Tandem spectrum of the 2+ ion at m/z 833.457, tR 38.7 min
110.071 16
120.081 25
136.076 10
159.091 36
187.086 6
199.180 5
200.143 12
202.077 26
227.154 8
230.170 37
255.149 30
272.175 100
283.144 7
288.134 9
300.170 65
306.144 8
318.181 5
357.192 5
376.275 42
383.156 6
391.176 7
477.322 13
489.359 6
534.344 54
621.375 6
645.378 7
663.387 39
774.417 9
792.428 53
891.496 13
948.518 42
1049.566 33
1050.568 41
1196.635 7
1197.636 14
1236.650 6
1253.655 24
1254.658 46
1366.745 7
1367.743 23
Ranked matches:
1) WLIGFTGVEEGTK[TMT6plex] [99%]
PTMs: a TMT 6/10/11-plex tag on K13 | Explained intensity: 74% | Bond coverage: 11 of 12 | Residues the ladder does not order: W1-L2
Peak assignments: 376.275 y1 +K[TMT6plex]; 477.322 y2 +T; 534.344 y3 +G; 663.387 y4 +E; 792.428 y5 +E; 891.496 y6 +V; 948.518 y7 +G; 1049.566 y8 +T; 1196.635 y9 +F; 1253.655 y10 +G; 1366.745 y11 +I; 300.170 b2 +WL; 645.378 y4-H2O; 774.417 y5-H2O; 272.175 a2; 288.134 internal GFT-H2O; 306.144 internal GFT; 318.181 internal IGF; 120.081 immonium F; 159.091 immonium W; 230.170 tag ion; 1050.568 y8 M+1

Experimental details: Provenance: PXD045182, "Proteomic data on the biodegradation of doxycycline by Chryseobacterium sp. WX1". In terms of species, the sample is from Chryseobacterium sp. P567. The sample: strain: WX1; material: cells; time: 24 h; medium: doxycycline degradation medium. Cleaved with trypsin. Recorded with HCD fragmentation (instrument: Orbitrap Exploris 480).